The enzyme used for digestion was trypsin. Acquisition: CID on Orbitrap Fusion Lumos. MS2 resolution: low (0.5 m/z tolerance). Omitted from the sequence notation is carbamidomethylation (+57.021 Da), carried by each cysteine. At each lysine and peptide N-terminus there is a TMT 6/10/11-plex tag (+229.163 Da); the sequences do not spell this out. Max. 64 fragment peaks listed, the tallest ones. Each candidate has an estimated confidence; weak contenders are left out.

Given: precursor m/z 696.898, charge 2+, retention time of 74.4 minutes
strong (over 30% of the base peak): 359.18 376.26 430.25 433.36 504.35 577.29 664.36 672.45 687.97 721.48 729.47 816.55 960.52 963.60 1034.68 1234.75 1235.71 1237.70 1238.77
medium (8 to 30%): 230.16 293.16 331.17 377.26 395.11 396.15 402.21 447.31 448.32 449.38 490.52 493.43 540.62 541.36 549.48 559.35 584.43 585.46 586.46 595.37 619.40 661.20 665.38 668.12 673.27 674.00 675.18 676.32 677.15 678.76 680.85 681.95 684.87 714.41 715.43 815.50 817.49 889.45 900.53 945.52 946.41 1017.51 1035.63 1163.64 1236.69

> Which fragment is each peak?
331.17 a1; 359.18 b1; 376.26 y1; 402.21 a2; 430.25 b2; 433.36 y2; 504.35 y3; 549.48 a3; 559.35 b3-H2O; 577.29 b3; 664.36 b4; 665.38 b4 13C; 672.45 y5; 673.27 y5 13C; 687.97 precursor-H2O^2; 721.48 b5; 729.47 y6; 816.55 y7; 817.49 y7 13C; 889.45 b7; 945.52 y8-H2O; 960.52 b8; 963.60 y8; 1017.51 b9; 1034.68 y9; 1035.63 y9 13C

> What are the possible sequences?
EAFSGPAAGK [99%]

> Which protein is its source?
Uncharacterized protein FLJ45252 homolog (Q6PIU9), residues 268 to 277 (not unique: other genes encoding it, 1).

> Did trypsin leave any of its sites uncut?
It has none.

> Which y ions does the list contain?
y1, y2, y3, y5, y6, y7, y8 and y9.

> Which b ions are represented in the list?
b1, b2, b3, b4, b5, b7, b8 and b9.